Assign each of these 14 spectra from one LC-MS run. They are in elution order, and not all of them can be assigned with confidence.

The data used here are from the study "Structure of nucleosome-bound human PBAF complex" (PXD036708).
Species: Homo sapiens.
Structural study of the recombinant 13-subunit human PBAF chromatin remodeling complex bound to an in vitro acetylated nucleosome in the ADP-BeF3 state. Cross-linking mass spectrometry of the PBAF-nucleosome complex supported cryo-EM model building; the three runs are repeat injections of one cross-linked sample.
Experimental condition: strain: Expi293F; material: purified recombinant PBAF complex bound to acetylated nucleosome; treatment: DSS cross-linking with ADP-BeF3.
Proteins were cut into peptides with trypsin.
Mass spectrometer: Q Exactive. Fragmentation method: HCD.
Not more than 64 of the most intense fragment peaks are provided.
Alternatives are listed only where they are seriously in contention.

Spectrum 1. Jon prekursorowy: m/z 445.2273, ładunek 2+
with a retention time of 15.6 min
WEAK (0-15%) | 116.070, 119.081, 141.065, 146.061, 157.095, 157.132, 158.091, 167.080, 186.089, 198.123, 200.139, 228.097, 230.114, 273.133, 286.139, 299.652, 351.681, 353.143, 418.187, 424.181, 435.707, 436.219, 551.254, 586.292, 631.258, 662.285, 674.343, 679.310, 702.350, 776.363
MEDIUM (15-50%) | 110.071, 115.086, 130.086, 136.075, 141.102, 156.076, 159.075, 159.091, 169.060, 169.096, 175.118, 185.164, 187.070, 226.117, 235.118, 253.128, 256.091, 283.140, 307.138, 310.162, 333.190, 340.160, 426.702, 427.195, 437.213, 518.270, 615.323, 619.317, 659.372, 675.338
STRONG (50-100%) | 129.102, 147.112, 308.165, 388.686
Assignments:
| m/z | ion |
|---|---|
| 156.076 | y(1) +H |
| 253.128 | y(2) +P |
| 340.160 | y(3) +S |
| 437.213 | y(4) +P |
| 551.254 | y(5) +N |
| 679.310 | y(6) +Q |
| 776.363 | y(7) +P |
| 388.686 | y(7)++ |
| 235.118 | y(2)-H2O |
| 662.285 | y(6)-NH3 |
| 619.317 | b(6)-H2O |
| 436.219 | prec-H2O++ |
| 110.071 | immonium H |
Candidate sequences: {"IPQNPSPH": 0.99}
Error: -6.0 ppm

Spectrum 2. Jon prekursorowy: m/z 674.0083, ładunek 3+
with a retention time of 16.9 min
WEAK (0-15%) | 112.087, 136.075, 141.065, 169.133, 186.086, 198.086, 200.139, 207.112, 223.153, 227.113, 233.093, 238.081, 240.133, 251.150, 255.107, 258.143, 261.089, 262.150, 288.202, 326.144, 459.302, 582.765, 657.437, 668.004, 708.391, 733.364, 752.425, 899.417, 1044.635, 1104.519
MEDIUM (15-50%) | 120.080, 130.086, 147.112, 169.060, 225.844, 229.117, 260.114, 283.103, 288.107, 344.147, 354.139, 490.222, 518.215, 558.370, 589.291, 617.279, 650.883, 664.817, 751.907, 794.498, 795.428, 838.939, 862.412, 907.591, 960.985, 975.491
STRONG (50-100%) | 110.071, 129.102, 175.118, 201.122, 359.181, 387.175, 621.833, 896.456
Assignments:
| m/z | ion |
|---|---|
| 175.118 | y(1) +R |
| 459.302 | y(4) +GVK |
| 558.370 | y(5) +V |
| 657.437 | y(6) +V |
| 794.498 | y(7) +H |
| 907.591 | y(8) +I |
| 1044.635 | y(9) +H |
| 650.883 | y(12)++ +GQA |
| 708.391 | y(13)++ +N(deam) |
| 751.907 | y(14)++ +S |
| 795.428 | y(15)++ +S |
| 838.939 | y(16)++ +S |
| 896.456 | y(17)++ +D |
| 960.985 | y(18)++ +E |
| 229.117 | b(2) +VE |
| 344.147 | b(3) +D |
| 518.215 | b(5) +SS |
| 201.122 | a(2) |
| 668.004 | prec-H2O+++ |
| 110.071 | immonium H |
| 112.087 | immonium R-NH3 |
Candidate sequences: {"VEDSSSN(deam)GQAHIHVVGVKR": 0.98}
Error: -5.1 ppm

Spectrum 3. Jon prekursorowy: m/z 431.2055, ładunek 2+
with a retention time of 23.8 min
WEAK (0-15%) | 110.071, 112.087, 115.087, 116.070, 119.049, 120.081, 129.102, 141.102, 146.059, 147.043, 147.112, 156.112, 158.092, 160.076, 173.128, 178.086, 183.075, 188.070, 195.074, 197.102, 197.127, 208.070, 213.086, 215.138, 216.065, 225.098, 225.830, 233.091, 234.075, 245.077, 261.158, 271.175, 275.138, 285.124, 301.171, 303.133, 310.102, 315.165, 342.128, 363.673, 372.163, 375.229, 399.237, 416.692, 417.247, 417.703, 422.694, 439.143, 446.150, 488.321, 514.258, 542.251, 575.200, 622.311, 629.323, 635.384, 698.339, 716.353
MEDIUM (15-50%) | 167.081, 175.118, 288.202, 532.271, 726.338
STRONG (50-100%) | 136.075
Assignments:
| m/z | ion |
|---|---|
| 175.118 | y(1) +R |
| 288.202 | y(2) +L |
| 417.247 | y(3) +E |
| 532.271 | y(4) +D |
| 629.323 | y(5) +P |
| 315.165 | y(5)++ |
| 698.339 | y(6) +S(-h2o) |
| 233.091 | b(2) +YS(-h2o) |
| 158.092 | y(1)-NH3 |
| 271.175 | y(2)-NH3 |
| 399.237 | y(3)-H2O |
| 514.258 | y(4)-H2O |
| 422.694 | prec-NH3++ |
| 167.081 | internal S(-h2o)P |
| 213.086 | internal PD |
| 245.077 | internal DE |
| 342.128 | internal PDE |
| 112.087 | immonium R-NH3 |
| 136.075 | immonium Y |
Candidate sequences: {"YS(-h2o)PDELR": 0.80}

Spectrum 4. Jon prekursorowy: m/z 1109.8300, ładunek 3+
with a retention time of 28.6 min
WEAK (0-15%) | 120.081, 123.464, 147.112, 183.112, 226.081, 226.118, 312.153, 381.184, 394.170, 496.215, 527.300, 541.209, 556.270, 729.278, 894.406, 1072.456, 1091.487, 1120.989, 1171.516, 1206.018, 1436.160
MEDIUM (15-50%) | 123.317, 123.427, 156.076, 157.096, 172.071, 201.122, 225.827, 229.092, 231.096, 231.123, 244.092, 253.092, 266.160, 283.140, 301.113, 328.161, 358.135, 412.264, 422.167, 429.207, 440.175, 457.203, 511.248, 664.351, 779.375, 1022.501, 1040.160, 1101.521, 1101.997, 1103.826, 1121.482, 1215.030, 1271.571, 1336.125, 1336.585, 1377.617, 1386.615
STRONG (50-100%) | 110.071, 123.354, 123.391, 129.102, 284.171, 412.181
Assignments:
| m/z | ion |
|---|---|
| 147.112 | y(1) +K |
| 284.171 | y(2) +H |
| 412.264 | y(3) +K |
| 664.351 | y(5) +HD |
| 779.375 | y(6) +D |
| 894.406 | y(7) +N(deam) |
| 1022.501 | y(8) +K |
| 1120.989 | y(20)++ |
| 1171.516 | y(21)++ +T |
| 1215.030 | y(22)++ +S |
| 1271.571 | y(23)++ +L |
| 1386.615 | y(25)++ +TE |
| 1436.160 | y(26)++ +V |
| 157.096 | b(2) +VG |
| 328.161 | b(4) +GN |
| 457.203 | b(5) +E |
| 556.270 | b(6) +V |
| 266.160 | y(2)-H2O |
| 381.184 | y(6)-H2O++ |
| 1206.018 | y(22)-H2O++ |
| 1377.617 | y(25)-H2O++ |
| 440.175 | b(5)-NH3 |
| 129.102 | a(2) |
| 429.207 | a(5) |
| 1103.826 | prec-H2O+++ |
| 172.071 | internal GN |
| 183.112 | internal VT-H2O |
| 201.122 | internal VT |
| 226.081 | internal NE-H2O |
| 229.092 | internal GGN |
| 231.096 | internal TE |
| 244.092 | internal NE |
| 253.092 | internal HD |
| 301.113 | internal GNE |
| 358.135 | internal GGNE |
| 496.215 | internal KN(deam)DH |
| 110.071 | immonium H |
| 120.081 | immonium F |
| 1121.482 | y(20)++ M+1 |
Candidate sequences: {"VGGNEVTELSTGSSGHDSSLFEDKN(deam)DHDKHK": 0.98}
Error: -7.3 ppm

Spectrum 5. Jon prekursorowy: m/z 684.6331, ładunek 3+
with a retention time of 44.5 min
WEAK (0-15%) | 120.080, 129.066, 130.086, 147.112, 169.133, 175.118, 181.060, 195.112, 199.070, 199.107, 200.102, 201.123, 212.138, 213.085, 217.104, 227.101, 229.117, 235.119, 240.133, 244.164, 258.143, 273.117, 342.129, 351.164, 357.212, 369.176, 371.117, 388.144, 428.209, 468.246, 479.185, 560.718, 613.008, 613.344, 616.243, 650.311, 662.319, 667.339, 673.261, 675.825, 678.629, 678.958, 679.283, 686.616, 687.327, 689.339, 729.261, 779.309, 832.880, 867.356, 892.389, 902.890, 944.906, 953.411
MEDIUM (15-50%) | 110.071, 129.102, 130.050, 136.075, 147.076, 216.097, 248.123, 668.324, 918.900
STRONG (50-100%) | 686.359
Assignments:
| m/z | ion |
|---|---|
| 147.076 | y(1) +Q |
| 248.123 | y(2) +T |
| 662.319 | y(11)++ |
| 832.880 | y(14)++ +PED |
| 918.900 | y(16)++ +GD |
| 216.097 | b(2) +SQ |
| 273.117 | b(3) +G |
| 388.144 | b(4) +D |
| 729.261 | b(7) +PED |
| 867.356 | b(15)++ |
| 902.890 | b(16)++ +A |
| 953.411 | b(17)++ +T |
| 129.066 | y(1)-H2O |
| 130.050 | y(1)-NH3 |
| 199.070 | b(2)-NH3 |
| 371.117 | b(4)-NH3 |
| 944.906 | b(17)-NH3++ |
| 678.629 | prec-H2O+++ |
| 678.958 | prec-NH3+++ |
| 199.107 | internal PE-CO |
| 213.085 | internal DP |
| 227.101 | internal PE |
| 235.119 | internal PH |
| 342.129 | internal DPE |
| 479.185 | internal EDPH |
| 616.243 | internal PHDEH |
| 779.309 | internal PHDEHY |
| 110.071 | immonium H |
| 136.075 | immonium Y |
Candidate sequences: {"SQGDPEDPHDEHYLLATQ": 0.90}
Error: -4.6 ppm

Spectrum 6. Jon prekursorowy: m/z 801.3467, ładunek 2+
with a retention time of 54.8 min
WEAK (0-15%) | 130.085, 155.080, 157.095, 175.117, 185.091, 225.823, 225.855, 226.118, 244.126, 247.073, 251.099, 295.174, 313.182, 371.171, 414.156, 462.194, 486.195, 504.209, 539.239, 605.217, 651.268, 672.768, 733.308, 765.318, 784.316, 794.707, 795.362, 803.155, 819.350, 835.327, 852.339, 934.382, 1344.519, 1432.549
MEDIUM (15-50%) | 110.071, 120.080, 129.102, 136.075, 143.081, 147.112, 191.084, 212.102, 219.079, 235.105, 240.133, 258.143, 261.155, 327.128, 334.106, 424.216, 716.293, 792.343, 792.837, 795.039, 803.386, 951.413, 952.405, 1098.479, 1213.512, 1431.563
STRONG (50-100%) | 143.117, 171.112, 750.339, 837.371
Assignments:
| m/z | ion |
|---|---|
| 147.112 | y(1) +K |
| 261.155 | y(2) +N |
| 424.216 | y(3) +Y |
| 539.239 | y(4) +D |
| 750.339 | y(6) +PN |
| 837.371 | y(7) +S |
| 951.413 | y(8) +N |
| 1098.479 | y(9) +F |
| 1213.512 | y(10) +D |
| 672.768 | y(11)++ +M |
| 1431.563 | y(12) +S |
| 716.293 | y(12)++ |
| 171.112 | b(2) +GL |
| 258.143 | b(3) +S |
| 504.209 | b(5) +MD |
| 651.268 | b(6) +F |
| 765.318 | b(7) +N |
| 129.102 | y(1)-H2O |
| 130.085 | y(1)-NH3 |
| 244.126 | y(2)-NH3 |
| 733.308 | y(6)-NH3 |
| 819.350 | y(7)-H2O |
| 934.382 | y(8)-NH3 |
| 240.133 | b(3)-H2O |
| 371.171 | b(4)-H2O |
| 486.195 | b(5)-H2O |
| 835.327 | b(8)-NH3 |
| 143.117 | a(2) |
| 792.343 | prec-H2O++ |
| 792.837 | prec-NH3++ |
| 157.095 | internal SP-CO |
| 185.091 | internal SP |
| 191.084 | internal SM-CO |
| 212.102 | internal PN |
| 219.079 | internal SM |
| 247.073 | internal MD |
| 327.128 | internal PND |
| 334.106 | internal SMD |
| 120.080 | immonium F |
| 136.075 | immonium Y |
Candidate sequences: {"GLSMDFNSPNDYNK": 0.99}
Error: -2.4 ppm

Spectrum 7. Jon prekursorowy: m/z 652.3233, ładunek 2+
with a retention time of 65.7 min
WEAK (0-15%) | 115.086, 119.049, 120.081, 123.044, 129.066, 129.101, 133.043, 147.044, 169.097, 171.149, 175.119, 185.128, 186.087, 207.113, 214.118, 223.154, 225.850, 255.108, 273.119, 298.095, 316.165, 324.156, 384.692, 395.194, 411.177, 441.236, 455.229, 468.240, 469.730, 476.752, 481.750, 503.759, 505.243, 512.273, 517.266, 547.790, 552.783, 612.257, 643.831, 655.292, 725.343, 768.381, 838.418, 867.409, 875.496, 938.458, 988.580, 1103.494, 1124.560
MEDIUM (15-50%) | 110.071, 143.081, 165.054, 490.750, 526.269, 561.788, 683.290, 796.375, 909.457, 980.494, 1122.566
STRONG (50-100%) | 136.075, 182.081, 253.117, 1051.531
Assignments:
| m/z | ion |
|---|---|
| 182.081 | y(1) +Y |
| 253.117 | y(2) +A |
| 324.156 | y(3) +A |
| 395.194 | y(4) +A |
| 129.066 | b(2) +AG |
| 186.087 | b(3) +G |
| 273.119 | b(4) +S |
| 683.290 | b(7) +LC(cam)H |
| 796.375 | b(8) +I |
| 909.457 | b(9) +L |
| 455.229 | b(9)++ |
| 980.494 | b(10) +A |
| 490.750 | b(10)++ |
| 1051.531 | b(11) +A |
| 526.269 | b(11)++ |
| 1122.566 | b(12) +A |
| 561.788 | b(12)++ |
| 255.108 | b(4)-H2O |
| 481.750 | b(10)-H2O++ |
| 517.266 | b(11)-H2O++ |
| 552.783 | b(12)-H2O++ |
| 655.292 | a(7) |
| 768.381 | a(8) |
| 115.086 | internal AA-CO |
| 143.081 | internal AA |
| 185.128 | internal LA |
| 214.118 | internal AAA |
| 298.095 | internal C(cam)H |
| 411.177 | internal LC(cam)H |
| 110.071 | immonium H |
| 133.043 | immonium C(cam) |
| 136.075 | immonium Y |
Candidate sequences: {"AGGSLC(cam)HILAAAY": 0.99}
Error: -5.4 ppm

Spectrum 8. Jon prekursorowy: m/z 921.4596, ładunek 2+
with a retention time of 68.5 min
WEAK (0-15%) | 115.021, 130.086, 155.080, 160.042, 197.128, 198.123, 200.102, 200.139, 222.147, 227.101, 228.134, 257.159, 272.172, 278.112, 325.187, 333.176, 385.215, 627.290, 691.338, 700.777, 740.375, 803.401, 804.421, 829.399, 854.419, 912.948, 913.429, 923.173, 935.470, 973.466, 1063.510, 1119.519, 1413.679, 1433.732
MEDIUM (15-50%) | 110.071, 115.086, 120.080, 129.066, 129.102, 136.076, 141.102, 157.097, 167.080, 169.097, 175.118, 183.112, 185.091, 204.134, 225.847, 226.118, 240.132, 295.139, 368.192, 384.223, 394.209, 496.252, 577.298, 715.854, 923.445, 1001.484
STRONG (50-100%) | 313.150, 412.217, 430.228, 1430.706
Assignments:
| m/z | ion |
|---|---|
| 333.176 | y(2) +E(cam)K |
| 430.228 | y(3) +P |
| 577.298 | y(4) +F |
| 691.338 | y(5) +N |
| 804.421 | y(6) +L |
| 935.470 | y(7) +M |
| 1063.510 | y(8) +Q |
| 1430.706 | y(12) |
| 715.854 | y(12)++ |
| 185.091 | b(2) +SP |
| 313.150 | b(3) +Q |
| 412.217 | b(4) +V |
| 129.102 | y(1)-H2O |
| 130.086 | y(1)-NH3 |
| 1413.679 | y(12)-NH3 |
| 167.080 | b(2)-H2O |
| 295.139 | b(3)-H2O |
| 394.209 | b(4)-H2O |
| 157.097 | a(2) |
| 384.223 | a(4) |
| 912.948 | prec-NH3++ |
| 141.102 | internal PA-CO |
| 169.097 | internal PA |
| 197.128 | internal VP |
| 198.123 | internal PQ-CO |
| 200.102 | internal AQ |
| 200.139 | internal QV-CO |
| 226.118 | internal PQ |
| 228.134 | internal QV |
| 240.132 | internal PAA |
| 325.187 | internal PQV |
| 368.192 | internal PAAQ |
| 496.252 | internal PAAQQ |
| 627.290 | internal PAAQQM |
| 120.080 | immonium F |
Candidate sequences: {"SPQVPAAQQMLNFPE(cam)K": 0.60, "SPQVPAAQQMLNFPEK(cam)": 0.10}
Same sequence; the site is what is uncertain.

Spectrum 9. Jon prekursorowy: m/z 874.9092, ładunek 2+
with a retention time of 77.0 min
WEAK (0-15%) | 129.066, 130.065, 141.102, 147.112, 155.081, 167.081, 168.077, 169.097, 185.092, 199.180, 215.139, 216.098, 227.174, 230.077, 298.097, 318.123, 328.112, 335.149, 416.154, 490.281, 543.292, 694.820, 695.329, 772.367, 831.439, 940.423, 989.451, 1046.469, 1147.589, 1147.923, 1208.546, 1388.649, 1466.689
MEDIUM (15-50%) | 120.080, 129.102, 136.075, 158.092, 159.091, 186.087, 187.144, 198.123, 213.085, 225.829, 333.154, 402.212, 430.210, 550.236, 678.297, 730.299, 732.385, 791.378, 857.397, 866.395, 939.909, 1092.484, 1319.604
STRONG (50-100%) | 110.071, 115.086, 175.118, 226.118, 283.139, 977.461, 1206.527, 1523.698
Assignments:
| m/z | ion |
|---|---|
| 175.118 | y(1) +R |
| 335.149 | y(2) +C(cam) |
| 550.236 | y(4) +SQ |
| 678.297 | y(5) +Q |
| 791.378 | y(6) +L |
| 977.461 | y(7) +W |
| 1092.484 | y(8) +D |
| 1206.527 | y(9) +N |
| 1319.604 | y(10) +I |
| 1466.689 | y(11) +F |
| 1523.698 | y(12) +G |
| 226.118 | b(2) +PQ |
| 283.139 | b(3) +G |
| 430.210 | b(4) +F |
| 543.292 | b(5) +I |
| 772.367 | b(7) +ND |
| 158.092 | y(1)-NH3 |
| 318.123 | y(2)-NH3 |
| 940.423 | b(8)-H2O |
| 198.123 | a(2) |
| 402.212 | a(4) |
| 866.395 | prec-NH3++ |
| 186.087 | internal QG |
| 216.098 | internal QS |
| 230.077 | internal ND |
| 333.154 | internal QGF |
| 416.154 | internal NDW |
| 120.080 | immonium F |
| 159.091 | immonium W |
Candidate sequences: {"PQGFINDWLQSQC(cam)R": 0.99}
Error: -3.5 ppm

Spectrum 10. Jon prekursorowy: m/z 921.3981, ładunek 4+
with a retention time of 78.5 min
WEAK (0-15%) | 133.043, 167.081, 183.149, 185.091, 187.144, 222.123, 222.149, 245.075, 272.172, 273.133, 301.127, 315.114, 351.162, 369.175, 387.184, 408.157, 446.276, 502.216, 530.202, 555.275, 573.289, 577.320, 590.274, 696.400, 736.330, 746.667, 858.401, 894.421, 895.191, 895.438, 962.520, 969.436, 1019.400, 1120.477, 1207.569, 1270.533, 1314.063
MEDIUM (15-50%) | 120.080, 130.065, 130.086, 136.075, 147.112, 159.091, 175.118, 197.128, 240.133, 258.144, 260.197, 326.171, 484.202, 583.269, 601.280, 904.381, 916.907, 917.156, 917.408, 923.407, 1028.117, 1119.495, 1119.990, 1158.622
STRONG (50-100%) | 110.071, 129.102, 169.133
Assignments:
| m/z | ion |
|---|---|
| 147.112 | y(1) +K |
| 260.197 | y(2) +L |
| 446.276 | y(3) +W |
| 577.320 | y(4) +M |
| 969.436 | y(7) +YND |
| 1119.495 | y(17)++ |
| 746.667 | y(17)+++ |
| 1028.117 | y(25)+++ |
| 258.144 | b(2) +EK |
| 387.184 | b(3) +E |
| 502.216 | b(4) +D |
| 601.280 | b(5) +V |
| 129.102 | y(1)-H2O |
| 130.086 | y(1)-NH3 |
| 240.133 | b(2)-H2O |
| 369.175 | b(3)-H2O |
| 185.091 | b(3)-H2O++ |
| 484.202 | b(4)-H2O |
| 583.269 | b(5)-H2O |
| 573.289 | a(5) |
| 916.907 | prec-H2O++++ |
| 917.156 | prec-NH3++++ |
| 169.133 | internal VP-CO |
| 197.128 | internal VP |
| 245.075 | internal ED |
| 273.133 | internal HY-CO |
| 301.127 | internal HY |
| 315.114 | internal PGC(cam) |
| 326.171 | internal PVE |
| 530.202 | internal HYND |
| 110.071 | immonium H |
| 120.080 | immonium F |
| 133.043 | immonium C(cam) |
| 136.075 | immonium Y |
| 159.091 | immonium W |
| 917.408 | prec-NH3++++ M+1 |
| 1119.990 | y(17)++ M+1 |
Candidate sequences: {"EKEDVPVEMSN(deam)GEPGC(cam)HYFEQLHYNDMWLK": 0.80}

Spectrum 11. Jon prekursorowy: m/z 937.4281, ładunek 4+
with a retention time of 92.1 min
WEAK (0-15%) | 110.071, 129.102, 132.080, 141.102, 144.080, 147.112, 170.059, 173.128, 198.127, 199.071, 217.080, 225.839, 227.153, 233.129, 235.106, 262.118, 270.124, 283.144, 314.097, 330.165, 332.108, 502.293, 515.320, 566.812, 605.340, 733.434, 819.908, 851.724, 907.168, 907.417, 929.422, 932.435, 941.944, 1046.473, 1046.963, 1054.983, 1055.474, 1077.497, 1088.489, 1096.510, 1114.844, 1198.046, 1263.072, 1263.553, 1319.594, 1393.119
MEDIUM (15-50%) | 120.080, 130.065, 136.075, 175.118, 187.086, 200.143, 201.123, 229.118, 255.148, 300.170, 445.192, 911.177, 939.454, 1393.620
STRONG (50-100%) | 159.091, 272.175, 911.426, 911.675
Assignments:
| m/z | ion |
|---|---|
| 235.106 | b(2) +FS |
| 1088.489 | b(11) |
| 201.123 | y(2)-H2O |
| 120.080 | immonium F |
| 136.075 | immonium Y |
Candidate sequences: {"FSVSGTGTTYSQSSASTYVPTVC(cam)NGREVLDSTTSSL": 0.25}

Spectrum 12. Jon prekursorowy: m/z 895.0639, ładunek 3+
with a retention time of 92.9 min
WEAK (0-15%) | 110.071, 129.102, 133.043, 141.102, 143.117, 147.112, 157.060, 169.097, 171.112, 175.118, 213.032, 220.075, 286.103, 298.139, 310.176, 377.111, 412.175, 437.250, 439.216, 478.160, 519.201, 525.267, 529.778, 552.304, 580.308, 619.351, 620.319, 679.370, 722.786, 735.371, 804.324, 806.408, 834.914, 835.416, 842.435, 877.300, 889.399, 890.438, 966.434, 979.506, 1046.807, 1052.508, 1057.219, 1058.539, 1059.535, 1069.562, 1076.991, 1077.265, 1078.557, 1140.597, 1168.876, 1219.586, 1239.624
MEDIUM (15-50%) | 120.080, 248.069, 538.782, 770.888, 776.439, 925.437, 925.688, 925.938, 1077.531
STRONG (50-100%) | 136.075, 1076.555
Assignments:
| m/z | ion |
|---|---|
| 147.112 | y(1) +K |
| 310.176 | y(2) +Y |
| 439.216 | y(3) +E |
| 552.304 | y(4) +I |
| 979.506 | y(8) |
| 1076.555 | y(9) +P |
| 538.782 | y(9)++ |
| 1239.624 | y(10) +Y |
| 620.319 | y(10)++ |
| 248.069 | b(2) +SC(cam) |
| 377.111 | b(3) +E |
| 478.160 | b(4) +T |
| 877.300 | b(8) |
| 129.102 | y(1)-H2O |
| 1058.539 | y(9)-H2O |
| 1059.535 | y(9)-NH3 |
| 529.778 | y(9)-H2O++ |
| 220.075 | a(2) |
| 889.399 | prec-NH3+++ |
| 141.102 | internal PA-CO |
| 143.117 | internal LG-CO |
| 169.097 | internal PA |
| 171.112 | internal LG |
| 298.139 | internal PAE |
| 525.267 | internal PAENL |
| 120.080 | immonium F |
| 133.043 | immonium C(cam) |
| 136.075 | immonium Y |
Candidate sequences: {"SC(cam)ETSSQD(-h2o)LGFSYYPAENLIEYK": 0.15, "SC(cam)ETS(-h2o)SQDLGFSYYPAENLIEYK": 0.10, "SC(cam)ETSS(-h2o)QDLGFSYYPAENLIEYK": 0.10}
Same sequence; the site is what is uncertain.

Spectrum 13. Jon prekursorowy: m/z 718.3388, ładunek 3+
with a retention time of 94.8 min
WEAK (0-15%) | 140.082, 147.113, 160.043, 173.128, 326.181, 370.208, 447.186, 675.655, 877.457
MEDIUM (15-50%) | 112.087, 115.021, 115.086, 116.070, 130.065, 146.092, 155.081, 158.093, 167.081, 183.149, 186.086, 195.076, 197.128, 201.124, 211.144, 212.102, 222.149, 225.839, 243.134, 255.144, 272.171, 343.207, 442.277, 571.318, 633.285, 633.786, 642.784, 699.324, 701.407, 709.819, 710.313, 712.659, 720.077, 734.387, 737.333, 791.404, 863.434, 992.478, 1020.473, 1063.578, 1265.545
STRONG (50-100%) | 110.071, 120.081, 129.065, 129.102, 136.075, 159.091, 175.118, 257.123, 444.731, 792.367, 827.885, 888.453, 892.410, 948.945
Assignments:
| m/z | ion |
|---|---|
| 175.118 | y(1) +R |
| 272.171 | y(2) +P |
| 343.207 | y(3) +A |
| 442.277 | y(4) +V |
| 571.318 | y(5) +E |
| 734.387 | y(6) +Y |
| 791.404 | y(7) +G |
| 888.453 | y(8) +P |
| 444.731 | y(8)++ |
| 642.784 | y(11)++ +E(na)MN |
| 699.324 | y(12)++ +L |
| 792.367 | y(13)++ +W |
| 827.885 | y(14)++ +A |
| 892.410 | y(15)++ +E |
| 948.945 | y(16)++ +L |
| 675.655 | y(17)+++ +Q |
| 129.065 | b(2) +AG |
| 257.123 | b(3) +Q |
| 370.208 | b(4) +L |
| 1020.473 | b(9) |
| 1265.545 | b(11) +MN |
| 158.093 | y(1)-NH3 |
| 255.144 | y(2)-NH3 |
| 326.181 | y(3)-NH3 |
| 633.786 | y(11)-H2O++ |
| 992.478 | a(9) |
| 712.659 | prec-NH3+++ |
| 155.081 | internal PG |
| 186.086 | internal GQ |
| 212.102 | internal NP |
| 243.134 | internal LE |
| 447.186 | internal PGYE |
| 112.087 | immonium R-NH3 |
| 136.075 | immonium Y |
| 159.091 | immonium W |
Candidate sequences: {"AGQLEAWLEMNPGYEVAPR, carrying a sodium ion in place of a proton (+21.982 Da) at an undetermined site": 0.90}

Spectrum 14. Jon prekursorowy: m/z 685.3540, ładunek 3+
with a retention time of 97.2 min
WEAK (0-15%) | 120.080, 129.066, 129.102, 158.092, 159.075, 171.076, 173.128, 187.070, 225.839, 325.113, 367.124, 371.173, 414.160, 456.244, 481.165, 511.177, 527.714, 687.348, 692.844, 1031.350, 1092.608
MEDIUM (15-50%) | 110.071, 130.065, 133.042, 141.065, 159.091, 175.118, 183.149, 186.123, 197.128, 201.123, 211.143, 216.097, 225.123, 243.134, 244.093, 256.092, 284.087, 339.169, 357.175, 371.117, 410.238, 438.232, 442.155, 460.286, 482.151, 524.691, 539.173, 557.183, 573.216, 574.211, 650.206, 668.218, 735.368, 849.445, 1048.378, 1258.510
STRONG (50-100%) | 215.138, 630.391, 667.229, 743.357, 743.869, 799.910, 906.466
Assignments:
| m/z | ion |
|---|---|
| 175.118 | y(1) +R |
| 460.286 | y(4) +TAL |
| 630.391 | y(6) +GL |
| 692.844 | y(12)++ |
| 799.910 | y(14)++ +IT |
| 849.445 | y(15)++ +V |
| 906.466 | y(16)++ +N |
| 243.134 | b(2) +EL |
| 357.175 | b(3) +N |
| 456.244 | b(4) +V |
| 158.092 | y(1)-NH3 |
| 225.123 | b(2)-H2O |
| 339.169 | b(3)-H2O |
| 438.232 | b(4)-H2O |
| 215.138 | a(2) |
| 133.042 | immonium C(cam) |
Candidate sequences: {"ELNVITETQC(cam)TLGLTALR and a sodium ion in place of a proton (+21.982 Da), position not fixed by the fragments": 0.40}